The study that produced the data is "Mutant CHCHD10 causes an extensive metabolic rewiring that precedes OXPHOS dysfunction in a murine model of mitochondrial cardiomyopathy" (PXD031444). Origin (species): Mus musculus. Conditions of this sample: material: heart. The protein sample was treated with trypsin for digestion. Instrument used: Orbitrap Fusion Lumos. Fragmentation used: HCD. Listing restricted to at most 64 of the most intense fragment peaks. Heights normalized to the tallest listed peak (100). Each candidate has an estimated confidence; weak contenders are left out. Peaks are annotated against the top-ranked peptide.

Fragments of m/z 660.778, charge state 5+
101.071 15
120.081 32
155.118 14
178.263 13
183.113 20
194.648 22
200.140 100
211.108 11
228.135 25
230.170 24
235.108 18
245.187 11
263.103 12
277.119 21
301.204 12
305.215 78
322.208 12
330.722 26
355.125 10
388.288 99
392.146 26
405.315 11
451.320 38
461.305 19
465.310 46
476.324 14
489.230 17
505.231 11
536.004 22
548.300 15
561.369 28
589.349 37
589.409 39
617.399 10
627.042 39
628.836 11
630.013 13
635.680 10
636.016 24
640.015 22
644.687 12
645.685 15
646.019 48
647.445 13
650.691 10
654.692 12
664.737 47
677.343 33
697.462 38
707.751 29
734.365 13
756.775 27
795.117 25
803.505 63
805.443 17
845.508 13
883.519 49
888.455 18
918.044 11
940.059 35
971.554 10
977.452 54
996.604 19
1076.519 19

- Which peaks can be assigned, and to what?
  451.320 (y1); 647.445 (y3); 697.462 (y7^2); 465.310 (y7^3); 803.505 (y9^2); 536.004 (y9^3); 883.519 (y10^2); 589.349 (y10^3); 940.059 (y11^2); 627.042 (y11^3); 996.604 (y12^2); 664.737 (y12^3); 707.751 (y13^3); 756.775 (y14^3); 795.117 (y15^3); 228.135 (b2); 330.722 (b3^2); 211.108 (b2-NH3); 322.208 (b3-NH3^2); 200.140 (a2); 235.108 (int(DF-CO)); 263.103 (int(DF)); 277.119 (int(FE)); 392.146 (int(EDF)); 505.231 (int(DFEL)); 561.369 (int(K[TMTpro]Q)); 589.409 (int(RK[TMTpro])); 805.443 (int(K[TMTpro]QED)); 101.071 (imm(Q)); 120.081 (imm(F)); 305.215 (whole tag)

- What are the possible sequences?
  NLK[TMTpro]QEDFELLC[Carbamidomethyl]PDGTRK[TMTpro]PVK[TMTpro], high

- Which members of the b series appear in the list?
  b2 and b3.